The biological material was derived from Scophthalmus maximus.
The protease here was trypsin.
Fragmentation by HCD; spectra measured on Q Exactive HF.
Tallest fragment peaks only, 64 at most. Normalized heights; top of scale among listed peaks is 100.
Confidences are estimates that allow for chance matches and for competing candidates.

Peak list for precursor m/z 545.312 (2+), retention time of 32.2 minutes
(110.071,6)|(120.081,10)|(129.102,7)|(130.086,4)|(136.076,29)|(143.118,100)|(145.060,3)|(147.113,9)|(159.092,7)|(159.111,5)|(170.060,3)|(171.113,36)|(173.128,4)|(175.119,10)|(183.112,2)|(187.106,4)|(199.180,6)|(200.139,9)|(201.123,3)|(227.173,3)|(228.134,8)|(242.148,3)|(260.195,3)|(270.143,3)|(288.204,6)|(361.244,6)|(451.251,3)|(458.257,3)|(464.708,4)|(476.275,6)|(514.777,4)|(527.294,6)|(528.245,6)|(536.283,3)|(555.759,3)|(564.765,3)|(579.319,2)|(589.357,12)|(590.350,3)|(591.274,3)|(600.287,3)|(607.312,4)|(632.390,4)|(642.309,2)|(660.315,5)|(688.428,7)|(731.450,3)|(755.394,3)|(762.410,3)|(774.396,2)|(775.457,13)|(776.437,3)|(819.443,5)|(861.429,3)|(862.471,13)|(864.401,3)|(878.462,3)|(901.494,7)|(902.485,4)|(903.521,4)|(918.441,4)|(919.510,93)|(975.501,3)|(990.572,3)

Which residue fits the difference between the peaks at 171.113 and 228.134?
A difference of 57.021 is observed; it matches glycine (G), residue mass 57.021.

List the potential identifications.
AVGSSVLDTIK
Probability correct: 0.99

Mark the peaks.
129.102: y(1)-H2O
130.086: y(1)-NH3
143.118: a(2)
145.060: internal-GS
147.113: y(1)
171.113: b(2)
187.106: internal-SV
200.139: a(3)
228.134: b(3)
260.195: y(2)
361.244: y(3)
451.251: y(9)-H2O++
458.257: y(4)-H2O
476.275: y(4)
589.357: y(5)
688.428: y(6)
775.457: y(7)
901.494: y(9)-H2O
902.485: y(9)-NH3
919.510: y(9)

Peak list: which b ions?
b2 and b3.

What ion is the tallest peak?
The ion observed at m/z 143.118 is a(2). It represents the first 2 residues (AV), charge 1+, minus CO.

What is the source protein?
Alanine--glyoxylate aminotransferase 2, mitochondrial (F2P81_016129, A0A6A4SKN4), residues 390 to 400; it is shared, with other genes numbering 2.

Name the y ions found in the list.
y1, y2, y3, y4, y5, y6, y7 and y9.